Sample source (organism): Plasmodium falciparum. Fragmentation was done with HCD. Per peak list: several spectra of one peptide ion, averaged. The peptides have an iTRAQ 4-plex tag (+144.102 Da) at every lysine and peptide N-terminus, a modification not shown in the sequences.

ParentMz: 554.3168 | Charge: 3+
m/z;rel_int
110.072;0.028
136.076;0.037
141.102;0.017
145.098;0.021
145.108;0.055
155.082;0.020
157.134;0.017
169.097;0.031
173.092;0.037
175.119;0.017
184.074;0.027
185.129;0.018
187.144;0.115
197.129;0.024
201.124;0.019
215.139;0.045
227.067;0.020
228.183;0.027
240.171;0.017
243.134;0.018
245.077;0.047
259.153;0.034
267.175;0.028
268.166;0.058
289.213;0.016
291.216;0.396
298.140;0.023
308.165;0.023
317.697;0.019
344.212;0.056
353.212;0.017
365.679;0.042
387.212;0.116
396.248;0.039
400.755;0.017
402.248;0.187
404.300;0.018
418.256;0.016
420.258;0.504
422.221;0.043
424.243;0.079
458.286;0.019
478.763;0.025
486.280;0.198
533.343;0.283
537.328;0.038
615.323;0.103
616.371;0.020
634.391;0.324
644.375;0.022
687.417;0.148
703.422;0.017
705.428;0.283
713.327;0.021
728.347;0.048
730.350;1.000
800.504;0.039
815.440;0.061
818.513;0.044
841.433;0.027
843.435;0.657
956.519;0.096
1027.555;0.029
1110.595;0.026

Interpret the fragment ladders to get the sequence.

Taking the precursor at m/z 554.3168 with its charge of 3+, we get a neutral mass of 1659.929 Da.

y ions, from the C-terminus, starting at water plus a proton (19.018):
y1 291.216: +272.198 = K(+144.10)
y2 420.258: +129.042 = E
y3 533.343: +113.085 = L/I
y4 634.391: +101.048 = T
y5 705.428: +71.037 = A
y6 818.513: +113.085 = L/I
Delta mass, final y ion to intact peptide (MH+): 842.42 = an unassigned stretch

For the b series, read from the N-terminus and start from a proton (1.007):
b1 259.153: +258.146 = N with the terminal +144.10
b2 387.212: +128.059 = Q
b3 486.280: +99.068 = V
b4 615.323: +129.043 = E
b5 730.350: +115.027 = D
b6 843.435: +113.085 = L/I
b7 956.519: +113.084 = L/I
b8 1027.555: +71.036 = A

Match = NQVEDLLATLEK, mass (calc.) = 1659.929 Da. The steps do not tell L from I, so the letters chosen there are not shown by the ladders.

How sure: 0.99
Identified fragments:
mz,ion
145.098,int. AT-CO
145.108,cleaved tag
155.082,int. AT-H2O
157.134,int. LA-CO
173.092,int. AT
185.129,int. LA
187.144,int. TL-CO
197.129,int. TL-H2O
215.139,int. TL
227.067,int. ED-H2O
243.134,int. LE
245.077,int. ED
259.153,b1
267.175,y3++
291.216,y1
317.697,y4++
344.212,y5-H2O++
387.212,b2
400.755,y6-H2O++
402.248,y2-H2O
420.258,y2
458.286,a3
486.280,b3
533.343,y3
615.323,b4
616.371,y4-H2O
634.391,y4
687.417,y5-H2O
705.428,y5
713.327,b5-NH3
730.350,b5
800.504,y6-H2O
815.440,a6
818.513,y6
843.435,b6
956.519,b7
1027.555,b8
1110.595,b9-H2O